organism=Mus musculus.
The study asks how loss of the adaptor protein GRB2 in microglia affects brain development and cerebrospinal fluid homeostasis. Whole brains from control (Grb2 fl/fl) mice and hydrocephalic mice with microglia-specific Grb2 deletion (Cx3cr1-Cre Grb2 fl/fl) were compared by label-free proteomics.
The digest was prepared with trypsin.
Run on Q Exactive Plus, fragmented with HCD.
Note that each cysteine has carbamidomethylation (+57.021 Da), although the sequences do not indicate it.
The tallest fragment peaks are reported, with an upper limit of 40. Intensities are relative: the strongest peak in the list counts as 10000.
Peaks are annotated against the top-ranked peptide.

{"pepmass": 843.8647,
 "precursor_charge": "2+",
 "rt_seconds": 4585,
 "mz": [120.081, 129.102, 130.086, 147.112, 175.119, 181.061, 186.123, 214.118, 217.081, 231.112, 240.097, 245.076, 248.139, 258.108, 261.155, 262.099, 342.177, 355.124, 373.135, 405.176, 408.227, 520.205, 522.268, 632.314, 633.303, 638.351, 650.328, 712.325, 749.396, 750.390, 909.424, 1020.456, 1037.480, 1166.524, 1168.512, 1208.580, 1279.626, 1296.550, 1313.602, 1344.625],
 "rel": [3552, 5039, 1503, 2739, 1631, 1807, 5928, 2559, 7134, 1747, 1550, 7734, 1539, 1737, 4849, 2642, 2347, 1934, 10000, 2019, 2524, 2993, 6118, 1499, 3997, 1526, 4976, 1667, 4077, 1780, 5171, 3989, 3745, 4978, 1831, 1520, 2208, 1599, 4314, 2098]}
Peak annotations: 147.112 (y1), 261.155 (y2), 408.227 (y3), 522.268 (y4), 650.328 (y5), 749.396 (y6), 909.424 (y7), 1037.480 (y8), 1166.524 (y9), 1313.602 (y10), 245.076 (b2), 373.135 (b3), 520.205 (b4), 129.102 (y1-H2O), 130.086 (y1-NH3), 633.303 (y5-NH3), 1020.456 (y8-NH3), 1296.550 (y10-NH3), 712.325 (y11-H2O++), 355.124 (b3-H2O), 217.081 (a2), 240.097 (internal EQ-H2O), 258.108 (internal EQ), 342.177 (internal VQN), 405.176 (internal EQF), 120.081 (immonium F)
Best hit: DEQFEQCVQNFNK at M+1, 90%
Calculated monoisotopic mass: 1684.7151 Da
Bonds covered: 11 of 12
Order not fixed by the main ion series: D1-E2